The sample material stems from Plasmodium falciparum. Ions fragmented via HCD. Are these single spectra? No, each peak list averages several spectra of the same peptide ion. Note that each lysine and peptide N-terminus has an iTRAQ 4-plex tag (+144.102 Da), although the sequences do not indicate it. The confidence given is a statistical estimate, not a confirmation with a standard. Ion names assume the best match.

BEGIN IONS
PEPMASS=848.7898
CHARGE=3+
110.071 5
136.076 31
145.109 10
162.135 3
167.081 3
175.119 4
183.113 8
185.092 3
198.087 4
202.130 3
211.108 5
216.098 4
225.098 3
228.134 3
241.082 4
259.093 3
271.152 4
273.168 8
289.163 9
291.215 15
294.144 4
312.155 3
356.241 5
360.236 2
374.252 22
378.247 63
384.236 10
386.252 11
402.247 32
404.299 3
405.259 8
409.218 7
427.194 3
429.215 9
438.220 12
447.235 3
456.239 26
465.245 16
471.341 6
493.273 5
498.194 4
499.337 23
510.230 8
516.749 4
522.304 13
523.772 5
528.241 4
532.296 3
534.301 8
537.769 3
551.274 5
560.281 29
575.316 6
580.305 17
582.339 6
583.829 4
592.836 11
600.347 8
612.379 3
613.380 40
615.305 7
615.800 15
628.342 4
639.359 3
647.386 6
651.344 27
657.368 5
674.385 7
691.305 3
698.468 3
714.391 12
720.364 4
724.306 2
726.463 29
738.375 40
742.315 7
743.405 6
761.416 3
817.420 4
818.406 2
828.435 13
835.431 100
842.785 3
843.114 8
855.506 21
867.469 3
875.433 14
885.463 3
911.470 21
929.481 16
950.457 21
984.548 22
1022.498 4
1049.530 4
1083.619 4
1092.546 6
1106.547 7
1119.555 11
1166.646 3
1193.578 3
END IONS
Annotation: y1 +K at 291.215, y2 +S at 378.247, y3 +D at 493.273, y4 +S at 580.305, y5 +A at 651.344, y6 +S at 738.375, y7 +H at 875.433, y7(2+) at 438.220, y8 +F at 1022.498, y9 +P at 1119.555, y9(2+) at 560.281, b1 +Q at 273.168, b2 +L at 386.252, b3 +I at 499.337, b4 +N at 613.380, b5 +I at 726.463, b6 +E at 855.506, b7 +E at 984.548, b8 +V at 1083.619, y2-H2O at 360.236, y6-H2O at 720.364, y7-H2O(2+) at 429.215, y9-H2O(2+) at 551.274, y10-H2O(2+) at 615.305, y10-NH3(2+) at 615.800, b9-H2O at 1166.646, a3 at 471.341, a5 at 698.468, precursor-H2O(3+) at 842.785, precursor-NH3(3+) at 843.114, int HS at 225.098, int IN at 228.134, int EE-H2O at 241.082, int EE at 259.093, imm H at 110.071, cleaved tag at 145.109
Suggested sequence: QLINIEEVTLQPFHSASDSK (very strong, 99%)
Molecular formula: C107[13C]6H182N28[15N]2O36
Backbone bonds with an ion: 17 of 19
Residues whose order the peaks leave open: T9-Q11